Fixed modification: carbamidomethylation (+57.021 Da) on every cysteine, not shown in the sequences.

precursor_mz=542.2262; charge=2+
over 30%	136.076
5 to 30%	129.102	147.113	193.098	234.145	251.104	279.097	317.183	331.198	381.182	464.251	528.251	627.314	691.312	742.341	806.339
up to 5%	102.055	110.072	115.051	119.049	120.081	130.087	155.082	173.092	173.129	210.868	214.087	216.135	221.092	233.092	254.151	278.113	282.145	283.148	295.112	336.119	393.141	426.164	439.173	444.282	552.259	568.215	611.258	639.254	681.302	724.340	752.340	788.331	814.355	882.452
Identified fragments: 147.113 -> y1+; 234.145 -> y2+; 381.182 -> y3+; 528.251 -> y4+; 691.312 -> y5+; 806.339 -> y6+; 115.051 -> b2+; 278.113 -> b3+; 393.141 -> b4+; 129.102 -> y1-H2O+; 130.087 -> y1-NH3+; 216.135 -> y2-H2O+; 317.183 -> y3-CH4SO+; 464.251 -> y4-CH4SO+; 627.314 -> y5-CH4SO+; 742.341 -> y6-CH4SO+; 788.331 -> y6-H2O+; 193.098 -> GY-CO internal; 221.092 -> GY internal; 251.104 -> YD-CO internal; 279.097 -> YD internal; 295.112 -> FM[+15.9949] internal; 336.119 -> GYD internal; 426.164 -> DYF internal; 120.081 -> immonium F; 136.076 -> immonium Y
Ranked matches: {"GGYDYFM[+15.9949]SK": "secure"}
Mods: oxidation on M7 | Molecular formula: C49H66N10O16S | Calculated monoisotopic mass: 1082.4379 Da | Precursor error: -0.0 ppm | Matched intensity: 79% | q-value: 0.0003 | Protein: Glutamine--fructose-6-phosphate aminotransferase [isomerizing] (glmS, Q18CK9) | Neutral mass: 1082.438 Da | Residues whose order the peaks leave open: none

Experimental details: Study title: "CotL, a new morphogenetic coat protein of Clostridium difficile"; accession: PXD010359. Species: Clostridioides difficile 630. Protease used: trypsin. Instrument used: Q Exactive HF. Fragmentation used: HCD.